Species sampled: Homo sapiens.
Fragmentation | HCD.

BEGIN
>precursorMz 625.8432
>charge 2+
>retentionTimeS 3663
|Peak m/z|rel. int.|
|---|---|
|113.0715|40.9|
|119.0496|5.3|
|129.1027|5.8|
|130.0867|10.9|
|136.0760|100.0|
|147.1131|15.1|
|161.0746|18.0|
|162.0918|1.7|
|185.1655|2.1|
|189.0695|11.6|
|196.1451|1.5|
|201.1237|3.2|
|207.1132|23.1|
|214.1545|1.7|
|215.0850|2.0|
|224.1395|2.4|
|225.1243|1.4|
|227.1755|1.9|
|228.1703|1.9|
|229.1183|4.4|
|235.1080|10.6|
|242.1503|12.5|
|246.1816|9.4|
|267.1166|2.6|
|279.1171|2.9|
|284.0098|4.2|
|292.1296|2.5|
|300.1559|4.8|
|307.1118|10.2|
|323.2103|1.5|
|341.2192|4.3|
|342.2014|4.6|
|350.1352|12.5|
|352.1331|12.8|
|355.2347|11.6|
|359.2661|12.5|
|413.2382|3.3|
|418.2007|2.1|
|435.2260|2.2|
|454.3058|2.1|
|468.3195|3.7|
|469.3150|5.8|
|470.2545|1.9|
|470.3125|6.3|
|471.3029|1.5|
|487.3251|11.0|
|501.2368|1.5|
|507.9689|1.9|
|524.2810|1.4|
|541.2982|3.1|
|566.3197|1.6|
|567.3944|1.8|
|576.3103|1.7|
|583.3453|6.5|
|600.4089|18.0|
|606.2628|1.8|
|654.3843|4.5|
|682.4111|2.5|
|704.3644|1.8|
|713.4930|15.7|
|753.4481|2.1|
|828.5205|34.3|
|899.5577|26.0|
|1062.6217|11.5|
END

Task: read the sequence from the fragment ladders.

A neutral mass of 1249.672 Da follows from the precursor at m/z 625.8432 with charge 2+.

y fragments, read from the C-terminus, starting with one water and one proton (19.018):
y1 147.1131: +128.0953 = K
y2 246.1816: +99.0685 = V
y3 359.2661: +113.0845 = L/I
y4 487.3251: +128.0590 = Q
y5 600.4089: +113.0838 = L/I
y6 713.4930: +113.0841 = L/I
y7 828.5205: +115.0275 = D
y8 899.5577: +71.0372 = A
y9 1062.6217: +163.0640 = Y
Subtract the last y ion from the whole peptide (MH+): 188.06 = a mass that would fit G + M

Beginning at a proton (1.007), read the b ions from the N-terminus:
b2 189.0695: +188.0622 = a mass that would fit G + M, or S + T
b3 352.1331: +163.0636 = Y

The steps fix <188.0622>YADLLQLVK, where a mass stands for residues that they leave open. Each L may be isoleucine.

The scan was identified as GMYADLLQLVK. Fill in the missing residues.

Gap 188.0622 -> GM (188.062)
Whole peptide: calculated 1249.674 Da, measured 1249.672.

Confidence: firm
Peak assignments:
147.1131 → y1
246.1816 → y2
359.2661 → y3
487.3251 → y4
600.4089 → y5
713.4930 → y6
828.5205 → y7
899.5577 → y8
1062.6217 → y9
189.0695 → b2
352.1331 → b3
129.1027 → y1-H2O
130.0867 → y1-NH3
228.1703 → y2-H2O
469.3150 → y4-H2O
161.0746 → a2
201.1237 → int DL-CO
207.1132 → int YA-CO
214.1545 → int LQ-CO
227.1755 → int LL
229.1183 → int DL
235.1080 → int YA
242.1503 → int LQ
300.1559 → int ADL
341.2192 → int QLV
342.2014 → int DLL
350.1352 → int YAD
355.2347 → int LLQ
413.2382 → int ADLL
454.3058 → int LQLV
468.3195 → int LLQL
136.0760 → imm Y